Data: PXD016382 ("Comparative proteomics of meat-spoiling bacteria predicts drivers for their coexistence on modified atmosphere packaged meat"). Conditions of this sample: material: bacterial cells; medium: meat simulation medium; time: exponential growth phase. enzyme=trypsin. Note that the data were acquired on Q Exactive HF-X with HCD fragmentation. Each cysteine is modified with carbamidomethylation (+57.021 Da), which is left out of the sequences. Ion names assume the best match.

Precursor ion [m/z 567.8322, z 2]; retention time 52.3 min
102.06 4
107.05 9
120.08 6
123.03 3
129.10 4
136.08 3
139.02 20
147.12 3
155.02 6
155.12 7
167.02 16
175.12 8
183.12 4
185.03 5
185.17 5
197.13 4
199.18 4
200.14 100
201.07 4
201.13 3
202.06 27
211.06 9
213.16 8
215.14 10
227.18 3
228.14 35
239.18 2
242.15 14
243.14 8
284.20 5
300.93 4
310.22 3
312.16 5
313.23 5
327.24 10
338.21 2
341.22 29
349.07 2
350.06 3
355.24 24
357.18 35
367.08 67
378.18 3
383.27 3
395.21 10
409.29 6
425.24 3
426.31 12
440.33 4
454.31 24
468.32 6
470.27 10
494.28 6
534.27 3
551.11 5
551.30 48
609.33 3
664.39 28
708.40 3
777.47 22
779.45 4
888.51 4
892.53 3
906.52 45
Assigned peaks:
y1 147.12
y5 609.33
y6 708.40
y7 779.45
y8 892.53
b2 243.14
y1-18 129.10
y3-18 313.23
b3-18 338.21
a1 102.06
a2 215.14
imm. Y 136.08
Sequences that fit: {"EILAVYN(deam)AIK": 0.35}
Measured neutral mass: 1133.650 Da